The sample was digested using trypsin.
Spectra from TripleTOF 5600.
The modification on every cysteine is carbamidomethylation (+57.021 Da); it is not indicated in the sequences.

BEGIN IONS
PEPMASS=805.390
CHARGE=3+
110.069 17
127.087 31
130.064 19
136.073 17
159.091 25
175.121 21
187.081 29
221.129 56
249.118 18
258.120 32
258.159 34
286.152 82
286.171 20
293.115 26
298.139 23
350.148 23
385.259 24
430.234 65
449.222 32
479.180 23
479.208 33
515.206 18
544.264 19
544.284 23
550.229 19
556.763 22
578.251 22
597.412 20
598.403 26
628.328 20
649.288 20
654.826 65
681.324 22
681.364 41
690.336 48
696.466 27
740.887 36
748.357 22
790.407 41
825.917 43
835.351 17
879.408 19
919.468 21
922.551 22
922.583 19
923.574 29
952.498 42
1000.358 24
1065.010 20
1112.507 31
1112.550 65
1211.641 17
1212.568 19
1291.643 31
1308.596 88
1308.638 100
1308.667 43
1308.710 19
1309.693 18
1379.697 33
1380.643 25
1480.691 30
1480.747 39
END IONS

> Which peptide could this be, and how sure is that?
{"VWYEWAVTAPVCSAIHNPTGR": 0.99}

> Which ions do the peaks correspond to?
- y1, 175.121
- y4, 430.234
- y5, 544.284
- y9, 952.498
- y10, 1112.507
- y10^2, 556.763
- y12, 1308.638
- y12^2, 654.826
- y13, 1379.697
- y13^2, 690.336
- y14, 1480.747
- y15^2, 790.407
- y16^2, 825.917
- y19^2, 1065.010
- b2, 286.152
- b3, 449.222
- b4, 578.251
- y12-NH3, 1291.643
- a2, 258.159
- WA internal, 258.120
- WY internal, 350.148
- YEWA internal, 550.229
- imm H, 110.069
- imm Y, 136.073
- imm W, 159.091

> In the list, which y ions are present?
y1, y4, y5, y9, y10, y12, y13, y14, y15, y16 and y19.

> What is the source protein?
Protein arginine N-methyltransferase 5 (PRMT5, O14744), residues 611 to 631.